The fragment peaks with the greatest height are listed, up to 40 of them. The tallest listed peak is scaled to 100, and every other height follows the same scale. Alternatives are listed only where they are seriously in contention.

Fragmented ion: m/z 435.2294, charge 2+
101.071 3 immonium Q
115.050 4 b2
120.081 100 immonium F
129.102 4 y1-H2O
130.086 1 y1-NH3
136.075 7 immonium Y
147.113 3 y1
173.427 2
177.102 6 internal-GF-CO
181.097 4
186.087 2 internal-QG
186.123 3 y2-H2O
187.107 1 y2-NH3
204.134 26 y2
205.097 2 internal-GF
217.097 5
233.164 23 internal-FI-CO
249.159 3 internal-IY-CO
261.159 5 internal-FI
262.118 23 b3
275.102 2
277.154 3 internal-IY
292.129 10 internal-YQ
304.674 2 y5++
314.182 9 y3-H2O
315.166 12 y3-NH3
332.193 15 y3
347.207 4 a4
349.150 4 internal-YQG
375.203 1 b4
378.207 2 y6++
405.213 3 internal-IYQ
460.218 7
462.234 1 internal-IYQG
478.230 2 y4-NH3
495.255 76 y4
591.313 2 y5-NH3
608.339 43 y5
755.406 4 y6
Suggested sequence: GGFIYQGK
Conf.: 0.99
Modified residues: none | Molecular formula: C41H60N10O11 | Monoisotopic mass: 868.4443 Da | Bonds covered: 6 of 7 | Order taken from the database: none

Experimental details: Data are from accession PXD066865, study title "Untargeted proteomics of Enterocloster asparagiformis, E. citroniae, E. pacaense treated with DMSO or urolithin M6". Anaerobic cultures treated 4 h with 50 µM urolithin M6 or DMSO; cells pelleted, PBS-washed, sonicated in Tris/NaCl lysis buffer with protease inhibitors; soluble proteins analysed by untargeted LC-MS/MS on an Orbitrap Fusion. The sample: material: cell lysate; treatment: vehicle (DMSO); time: 4 h. Proteins were subjected to digestion with trypsin. Recorded on Orbitrap Fusion.